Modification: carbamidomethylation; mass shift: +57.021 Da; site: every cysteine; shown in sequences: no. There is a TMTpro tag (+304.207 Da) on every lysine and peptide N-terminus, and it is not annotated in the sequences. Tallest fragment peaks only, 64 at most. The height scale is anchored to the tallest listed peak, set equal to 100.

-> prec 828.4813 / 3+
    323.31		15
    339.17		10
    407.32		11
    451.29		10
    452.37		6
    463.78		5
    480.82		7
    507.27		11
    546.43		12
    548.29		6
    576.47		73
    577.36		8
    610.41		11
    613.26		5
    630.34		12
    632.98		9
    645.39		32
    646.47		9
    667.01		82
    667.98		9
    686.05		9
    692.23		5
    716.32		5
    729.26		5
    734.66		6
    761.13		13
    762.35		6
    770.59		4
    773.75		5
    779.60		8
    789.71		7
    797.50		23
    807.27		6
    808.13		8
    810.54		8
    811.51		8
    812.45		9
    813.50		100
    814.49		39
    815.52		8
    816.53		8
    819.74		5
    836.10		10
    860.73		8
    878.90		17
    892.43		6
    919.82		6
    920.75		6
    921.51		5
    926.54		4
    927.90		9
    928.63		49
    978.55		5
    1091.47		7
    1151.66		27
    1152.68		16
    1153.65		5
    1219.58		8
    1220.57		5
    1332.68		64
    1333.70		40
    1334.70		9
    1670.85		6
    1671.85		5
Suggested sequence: VCQQTGLQIPQLPAPPK
Estimated confidence: 0.99
Also possible: n/a
Modifications: only the fixed ones | Chemical formula: C99[13C]14H189N25[15N]4O30S | Monoisotopic mass: 2482.4227 Da | Error: -0.3 ppm | Bonds covered: 11 of 16 | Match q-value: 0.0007 | Source protein: MICOS complex subunit MIC13 (MICOS13, Q5XKP0) | Position in protein: 59-75 | Protein's organism: Homo sapiens | Neutral mass: 2482.422 Da
What each peak is:
ion	m/z
y1	451.29
y2	548.29
y3	645.39
y3²⁺	323.31
y4	716.32
y5	813.50
y5²⁺	407.32
y6	926.54
y6²⁺	463.78
y8	1151.66
y8²⁺	576.47
y9²⁺	632.98
b3	692.23
b6	978.55
b7	1091.47
b7²⁺	546.43
b8	1219.58
b8²⁺	610.41
b9	1332.68
b9²⁺	667.01
b11²⁺	779.60
b12	1670.85
b12²⁺	836.10
b11-H2O²⁺	770.59
y3 iso1	646.47
y5 iso1	814.49
y8 iso1	1152.68
b8 iso1	1220.57
b9 iso1	1333.70
b12 iso1	1671.85

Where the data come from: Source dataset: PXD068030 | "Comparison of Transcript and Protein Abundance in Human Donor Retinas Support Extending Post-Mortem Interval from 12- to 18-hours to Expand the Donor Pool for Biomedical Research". Source species: Homo sapiens. Conditions of this sample: material: retina (macular punch inferior to fovea); mixed in multiplex: post-mortem interval 12 h and 18 h, 7 donors; fraction: high pH fraction 31% acetonitrile. Cleaved with trypsin. MS/MS on Orbitrap Eclipse, fragmentation by CID. Fragments were measured at unit resolution, so match them within 0.5 m/z.